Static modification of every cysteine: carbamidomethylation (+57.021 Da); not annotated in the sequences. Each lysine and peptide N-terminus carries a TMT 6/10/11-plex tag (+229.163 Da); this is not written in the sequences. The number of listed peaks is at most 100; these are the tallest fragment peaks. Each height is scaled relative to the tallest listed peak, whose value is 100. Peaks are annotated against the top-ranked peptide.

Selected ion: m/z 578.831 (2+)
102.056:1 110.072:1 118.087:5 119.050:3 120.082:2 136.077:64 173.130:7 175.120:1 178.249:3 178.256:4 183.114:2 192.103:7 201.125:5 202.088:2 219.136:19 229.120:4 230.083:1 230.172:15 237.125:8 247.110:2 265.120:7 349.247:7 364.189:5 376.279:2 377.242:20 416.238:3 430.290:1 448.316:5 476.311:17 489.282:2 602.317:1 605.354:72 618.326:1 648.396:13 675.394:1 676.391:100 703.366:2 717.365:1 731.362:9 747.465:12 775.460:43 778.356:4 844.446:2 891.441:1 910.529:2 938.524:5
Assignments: imm(E) at 102.056, y1 at 118.087, imm(F) at 120.082, imm(Y) at 136.077, y2-H2O at 201.125, y2 at 219.136, VE internal at 229.120, cleaved tag at 230.172, YT-CO internal at 237.125, YT-H2O internal at 247.110, YT internal at 265.120, a1 at 349.247, y3-H2O at 364.189, b1 at 377.242, a2 at 448.316, b2 at 476.311, b3 at 605.354, a4 at 648.396, b4 at 676.391, a5 at 747.465, b5 at 775.460, a6 at 910.529, b6 at 938.524
Interpretation: FVEAVYTV, 99%
Elemental formula: C53[13C]4H86N9[15N]O15
Calculated mass: 1155.6379 Da
Share of listed intensity explained: 87%
Bonds covered: 7 of 7
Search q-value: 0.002
Protein: Putative cell wall binding repeat 2-containing protein (Dhaf_4483, B8FWI6)
Protein positions: 369-376
Specificity: one end was not made by the enzyme

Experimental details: The sample was sourced from Desulfitobacterium hafniense DCB-2. Conditions of this sample: strain: DCB-2; material: cells; extract: OFF-Gel peptide fraction; fraction: 01. Digestion was done with trypsin. Note that the data were acquired on Orbitrap Fusion Lumos with HCD fragmentation.